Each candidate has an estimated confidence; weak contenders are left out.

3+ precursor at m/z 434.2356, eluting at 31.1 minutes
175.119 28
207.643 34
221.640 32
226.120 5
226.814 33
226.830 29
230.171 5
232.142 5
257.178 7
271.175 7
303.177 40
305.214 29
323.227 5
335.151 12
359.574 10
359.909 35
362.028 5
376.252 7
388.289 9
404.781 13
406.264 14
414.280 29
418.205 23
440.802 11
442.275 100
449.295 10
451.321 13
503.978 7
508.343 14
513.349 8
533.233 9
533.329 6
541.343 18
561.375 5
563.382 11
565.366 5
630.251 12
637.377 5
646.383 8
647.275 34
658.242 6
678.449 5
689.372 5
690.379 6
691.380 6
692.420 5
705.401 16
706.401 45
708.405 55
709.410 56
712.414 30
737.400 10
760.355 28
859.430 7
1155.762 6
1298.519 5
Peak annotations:
mz,ion
175.119,y1
221.640,b1++
232.142,y2
271.175,b2++
303.177,y3
305.214,whole tag
414.280,a1
418.205,y4
442.275,b1
513.349,a2
533.233,y5
541.343,b2
630.251,y6-NH3
647.275,y6
760.355,y7
859.430,y8
What it could be:
1) [+304.2071]-HVLNDN[+0.9840]AGR	0.99
Modifications: a TMTpro tag on the N-terminus and deamidation on N6; Molecular formula: C48[13C]7H90N16[15N]2O18; Theoretical neutral mass: 1299.6856 Da; Precursor mass error: -0.5 ppm; Share of listed intensity explained: 42%; Backbone bonds with an ion: 8 of 8; Order not fixed by the main ion series: none

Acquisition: Enzyme: trypsin. Instrument | Orbitrap Fusion Lumos.